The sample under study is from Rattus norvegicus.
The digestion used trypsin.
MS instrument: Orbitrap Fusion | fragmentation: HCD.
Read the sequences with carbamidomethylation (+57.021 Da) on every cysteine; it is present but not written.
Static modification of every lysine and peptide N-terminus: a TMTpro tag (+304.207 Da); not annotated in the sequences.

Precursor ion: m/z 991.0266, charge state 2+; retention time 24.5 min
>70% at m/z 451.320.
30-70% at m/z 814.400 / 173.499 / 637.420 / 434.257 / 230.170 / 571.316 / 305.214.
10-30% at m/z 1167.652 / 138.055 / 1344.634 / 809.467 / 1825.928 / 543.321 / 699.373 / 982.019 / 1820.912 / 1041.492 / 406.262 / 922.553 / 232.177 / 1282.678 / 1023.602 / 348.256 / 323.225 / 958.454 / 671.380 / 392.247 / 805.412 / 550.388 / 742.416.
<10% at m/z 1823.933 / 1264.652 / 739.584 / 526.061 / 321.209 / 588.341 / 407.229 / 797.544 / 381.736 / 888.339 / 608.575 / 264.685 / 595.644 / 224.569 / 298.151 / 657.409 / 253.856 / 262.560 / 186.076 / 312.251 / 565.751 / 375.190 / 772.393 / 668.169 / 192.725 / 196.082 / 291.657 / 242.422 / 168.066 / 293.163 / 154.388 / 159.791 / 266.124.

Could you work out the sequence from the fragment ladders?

Precursor m/z 991.0266, charge 2+, neutral mass 1980.039 Da.

The y ladder begins at 19.018 (water plus a proton) and is read from the C-terminus:
y1 451.320: +432.302 = K(+304.21)
y2 550.388: +99.068 = V
y3 637.420: +87.032 = S
y5 809.467: +172.047 = possibly D + G
y6 922.553: +113.086 = L/I
y7 1023.602: +101.049 = T
y9 1167.652: +144.050 = possibly G + S
y10 1282.678: +115.026 = D
Interval from the last y ion to the full peptide (MH+): 698.37 = a stretch of undetermined residues

b series (read from the N-terminus; start 1.007, a proton):
b1 434.257: +433.250 = E with the terminal +304.21
b2 571.316: +137.059 = H
b3 699.373: +128.057 = Q
b4 814.400: +115.027 = D
b6 958.454: +144.054 = possibly G + S
b? 1344.634: +386.180 = a stretch of undetermined residues
Interval from the last b ion to the full peptide (MH+ less H2O): 618.40 = possibly K(+304.21) + W

Combined: EHQD[gap 144.054]TL[gap 172.047]SVK. These steps give only the mass of each gap. L is written for L/I.

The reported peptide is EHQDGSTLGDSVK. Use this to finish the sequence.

GS weighs 144.053, for the gap of 144.054.
GD weighs 172.048, for the gap of 172.047.
The whole peptide comes to 1980.041 Da, against 1980.039 measured.

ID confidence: 99%
Identified fragments:
ion	m/z
y1	451.32
y2	550.39
y3	637.42
y5	809.47
y6	922.55
y7	1023.60
y9	1167.65
y10	1282.68
b1	434.26
b2	571.32
b3	699.37
b4	814.40
b6	958.45
b10	1344.63
b7-H2O	1041.49
a1	406.26
a2	543.32
a3	671.38
precursor-H2O++	982.02
int HQ	266.12
cleaved tag	305.21